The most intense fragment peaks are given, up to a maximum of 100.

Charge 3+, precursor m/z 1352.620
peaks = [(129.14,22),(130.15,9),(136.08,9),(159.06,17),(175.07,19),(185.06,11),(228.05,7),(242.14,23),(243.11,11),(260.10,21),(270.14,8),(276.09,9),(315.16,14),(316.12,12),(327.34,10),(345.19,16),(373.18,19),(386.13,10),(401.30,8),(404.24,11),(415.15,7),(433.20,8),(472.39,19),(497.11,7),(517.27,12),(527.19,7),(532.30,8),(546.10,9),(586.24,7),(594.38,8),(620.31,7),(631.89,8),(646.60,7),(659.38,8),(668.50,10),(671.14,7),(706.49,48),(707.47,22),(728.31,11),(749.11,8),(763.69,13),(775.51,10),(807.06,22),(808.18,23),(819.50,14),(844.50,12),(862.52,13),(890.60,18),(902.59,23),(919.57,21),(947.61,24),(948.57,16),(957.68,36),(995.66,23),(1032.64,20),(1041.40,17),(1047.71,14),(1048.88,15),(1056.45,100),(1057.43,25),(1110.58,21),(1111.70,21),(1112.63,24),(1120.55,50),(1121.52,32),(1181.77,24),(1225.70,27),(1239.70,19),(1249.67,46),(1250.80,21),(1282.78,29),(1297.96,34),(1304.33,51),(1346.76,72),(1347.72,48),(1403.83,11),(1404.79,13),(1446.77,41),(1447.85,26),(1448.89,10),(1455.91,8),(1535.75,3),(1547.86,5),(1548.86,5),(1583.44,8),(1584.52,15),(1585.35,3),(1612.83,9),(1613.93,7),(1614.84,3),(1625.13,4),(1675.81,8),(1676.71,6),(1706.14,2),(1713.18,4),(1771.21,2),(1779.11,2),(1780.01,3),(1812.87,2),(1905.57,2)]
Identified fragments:
mz,ion
276.09,y2 +EK
404.24,y3 +K
517.27,y4 +L
646.60,y5 +E
775.51,y6 +E
862.52,y7 +S
1675.81,y14
995.66,y16^2 +WK
433.20,b3 +RFE
659.38,b5 +II
957.68,b8 +NAI
1120.55,b9 +Y
1249.67,b10 +E
1239.70,b20^2
1032.64,b25^3
1304.33,b32^3
1446.77,y12-NH3
415.15,b3-H2O
129.14,a1 or y1-H2O
546.10,y9^2 or b4
844.50,b7 or y7-H2O
136.08,immonium Y
159.06,immonium W
1121.52,b9 iso1
1250.80,b10 iso1
1676.71,y14 iso1
Sequence: RFEIINAIYEPTEEECEWKPDEEDEVSEELKEK
Assignment confidence: confident, 99%
Alternative assignments: none found
Intensity explained: 30%
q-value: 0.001
Protein: Nucleosome assembly protein 1-like 1 (Nap1l1, P28656)
Measured neutral mass: 4054.838 Da

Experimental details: Sample origin: Mus musculus. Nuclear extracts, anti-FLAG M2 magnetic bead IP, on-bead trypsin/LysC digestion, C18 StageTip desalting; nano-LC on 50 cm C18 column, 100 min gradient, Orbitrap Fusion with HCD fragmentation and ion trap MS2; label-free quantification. Sample conditions: strain: TX1072 female embryonic stem cell line or derived clone; material: embryonic stem cell nuclear extract; extract: anti-FLAG immunoprecipitation, on-bead digest. The peptides result from digestion with trypsin. The mass spectrometer used was Orbitrap Fusion, with HCD as the fragmentation method. Fragment m/z values are accurate only to about 0.5.